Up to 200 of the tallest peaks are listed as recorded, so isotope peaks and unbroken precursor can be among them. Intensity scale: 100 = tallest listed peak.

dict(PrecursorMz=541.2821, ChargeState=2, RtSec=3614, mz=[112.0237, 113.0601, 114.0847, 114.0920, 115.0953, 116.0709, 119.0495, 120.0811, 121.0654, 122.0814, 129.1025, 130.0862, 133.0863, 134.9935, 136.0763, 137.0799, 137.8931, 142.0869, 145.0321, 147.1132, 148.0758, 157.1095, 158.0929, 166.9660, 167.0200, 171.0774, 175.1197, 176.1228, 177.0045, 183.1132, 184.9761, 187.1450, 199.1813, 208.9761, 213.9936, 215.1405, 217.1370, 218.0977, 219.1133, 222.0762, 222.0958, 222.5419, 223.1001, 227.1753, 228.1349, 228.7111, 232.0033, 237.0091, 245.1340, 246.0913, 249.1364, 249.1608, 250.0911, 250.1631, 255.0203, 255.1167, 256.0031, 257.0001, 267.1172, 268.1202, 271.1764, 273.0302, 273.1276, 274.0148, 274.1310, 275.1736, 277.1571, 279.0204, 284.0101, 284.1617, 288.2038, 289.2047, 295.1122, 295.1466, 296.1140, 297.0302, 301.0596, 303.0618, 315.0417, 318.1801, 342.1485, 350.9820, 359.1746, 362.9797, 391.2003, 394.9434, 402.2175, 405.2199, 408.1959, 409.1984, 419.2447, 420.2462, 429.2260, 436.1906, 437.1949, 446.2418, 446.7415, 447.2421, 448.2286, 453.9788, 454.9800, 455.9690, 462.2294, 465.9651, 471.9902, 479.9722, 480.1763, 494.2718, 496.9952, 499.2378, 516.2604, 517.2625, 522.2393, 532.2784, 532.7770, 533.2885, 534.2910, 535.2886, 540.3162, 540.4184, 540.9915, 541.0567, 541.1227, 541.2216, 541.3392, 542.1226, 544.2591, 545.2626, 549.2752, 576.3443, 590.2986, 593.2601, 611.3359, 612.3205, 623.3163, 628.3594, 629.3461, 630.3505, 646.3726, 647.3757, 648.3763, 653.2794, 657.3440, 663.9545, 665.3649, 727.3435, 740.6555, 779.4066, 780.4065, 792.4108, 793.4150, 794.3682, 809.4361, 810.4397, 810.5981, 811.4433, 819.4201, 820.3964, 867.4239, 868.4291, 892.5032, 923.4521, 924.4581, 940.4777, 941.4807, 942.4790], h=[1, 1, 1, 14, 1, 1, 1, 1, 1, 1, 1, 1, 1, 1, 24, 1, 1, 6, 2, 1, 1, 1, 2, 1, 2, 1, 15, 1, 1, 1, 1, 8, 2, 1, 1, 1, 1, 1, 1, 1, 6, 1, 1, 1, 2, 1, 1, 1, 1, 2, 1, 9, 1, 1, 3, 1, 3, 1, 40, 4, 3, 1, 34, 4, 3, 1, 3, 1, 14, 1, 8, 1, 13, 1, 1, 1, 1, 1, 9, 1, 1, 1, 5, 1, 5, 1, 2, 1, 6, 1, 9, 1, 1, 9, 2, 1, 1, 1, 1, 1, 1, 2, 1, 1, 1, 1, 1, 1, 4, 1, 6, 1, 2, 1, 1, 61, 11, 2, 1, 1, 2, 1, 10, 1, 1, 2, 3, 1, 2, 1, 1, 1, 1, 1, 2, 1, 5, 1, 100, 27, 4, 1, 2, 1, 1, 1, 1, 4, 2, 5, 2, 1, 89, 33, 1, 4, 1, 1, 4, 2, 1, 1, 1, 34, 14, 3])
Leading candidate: [+42.0106]-VMYLNMLR [99%]
Modifications: acetylation on the N-terminus | Error: +3.4 ppm | Bond coverage: 7 of 7 | Protein: Sorting nexin-27 (SNX27, Q96L92) | Residues: 412-419 | Species: Homo sapiens
Fragment ions: 646.3726 (y5), 809.4361 (y6), 533.2885 (y4), 267.1172 (MY-28 internal), 940.4777 (y7), 273.1276 (b2), 810.4397 (y6+i), 647.3757 (y5+i), 136.0763 (imm. Y), 175.1197 (y1), 941.4807 (y7+i), 114.0920 (a1), 295.1122 (MY internal), 534.2910 (y4+i), 436.1906 (b3), 249.1608 (YL-28 internal), 419.2447 (y3), 288.2038 (y2), 516.2604 (y4-17), 142.0869 (b1), 408.1959 (a3), 629.3461 (y5-17), 792.4108 (y6-17), 391.2003 (YLN internal), 359.1746 (LNM internal), 268.1202 (MY-28 internal+i), 648.3763 (y5+2i), 811.4433 (y6+2i), 271.1764 (y2-17), 277.1571 (YL internal), 274.1310 (b2+i), 942.4790 (y7+2i), 228.1349 (LN internal), 549.2752 (b4), 402.2175 (y3-17), 437.1949 (b3+i), 522.2393 (MYLN internal), 246.0913 (NM internal), 793.4150 (y6-17+i), 158.0929 (y1-17), 296.1140 (MY internal+i), 532.2784 (prec-18(2+)), 532.7770 (prec-18(2+)+i), 462.2294 (y7-17(2+)), 420.2462 (y3+i), 517.2625 (y4-17+i), 137.0799 (imm. Y+i), 218.0977 (NM-28 internal), 405.2199 (y6(2+)), 250.1631 (YL-28 internal+i), 409.1984 (a3+i), 255.1167 (b2-18), 923.4521 (y7-17), 630.3505 (y5-17+i), 245.1340 (a2), 924.4581 (y7-17+i), 115.0953 (a1+i), 289.2047 (y2+i), 176.1228 (y1+i), 157.1095 (y1-18)

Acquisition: Organism(s): Homo sapiens. Fragmentation was done with HCD.